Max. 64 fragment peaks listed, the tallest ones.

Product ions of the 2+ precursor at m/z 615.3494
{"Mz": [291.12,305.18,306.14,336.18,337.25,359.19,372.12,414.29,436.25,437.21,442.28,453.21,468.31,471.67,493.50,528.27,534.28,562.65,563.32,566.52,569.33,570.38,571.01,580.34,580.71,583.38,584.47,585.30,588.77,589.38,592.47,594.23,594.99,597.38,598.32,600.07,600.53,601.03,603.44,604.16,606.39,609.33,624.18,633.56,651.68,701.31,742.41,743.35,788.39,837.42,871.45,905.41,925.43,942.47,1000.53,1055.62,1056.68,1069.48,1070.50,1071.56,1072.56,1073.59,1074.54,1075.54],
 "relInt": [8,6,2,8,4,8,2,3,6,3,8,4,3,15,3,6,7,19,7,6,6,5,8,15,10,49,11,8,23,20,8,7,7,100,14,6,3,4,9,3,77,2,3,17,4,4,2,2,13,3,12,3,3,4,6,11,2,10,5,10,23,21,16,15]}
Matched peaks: 359.19: y3, 701.31: y7, 788.39: y8, 442.28: b1, 742.41: b5, 871.45: b6, 942.47: b7, 1055.62: b8, 414.29: a1, 606.39: prec-H2O^2+, 1056.68: b8 M+1
Candidates, best first:
1. [+304.2071]-HSGGVEALR (confidence 95%)
Modifications: a TMTpro tag on the N-terminus | Formula: C46[13C]7H89N15[15N]2O16 | Calculated mass: 1228.6849 Da | Mass error: -0.5 ppm | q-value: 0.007 | From protein: Transcriptional regulator, MerR family (KY5_7839c, A0A291QMV8) | Species: Streptomyces formicae | Precursor neutral mass: 1228.684 Da | Order taken from the database: G3-V5

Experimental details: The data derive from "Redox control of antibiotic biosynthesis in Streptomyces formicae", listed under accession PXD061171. In terms of species, the sample is from Streptomyces formicae. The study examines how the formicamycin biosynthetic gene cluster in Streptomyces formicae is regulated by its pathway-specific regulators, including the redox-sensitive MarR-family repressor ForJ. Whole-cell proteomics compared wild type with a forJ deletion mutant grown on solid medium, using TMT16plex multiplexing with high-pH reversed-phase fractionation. Recorded for this sample: material: whole-cell biomass; medium: SFM agar; time: 5 days growth. Enzyme: trypsin. The spectra come from Orbitrap Eclipse, and fragmentation was by CID. Expect fragment mass errors of up to 0.5 m/z.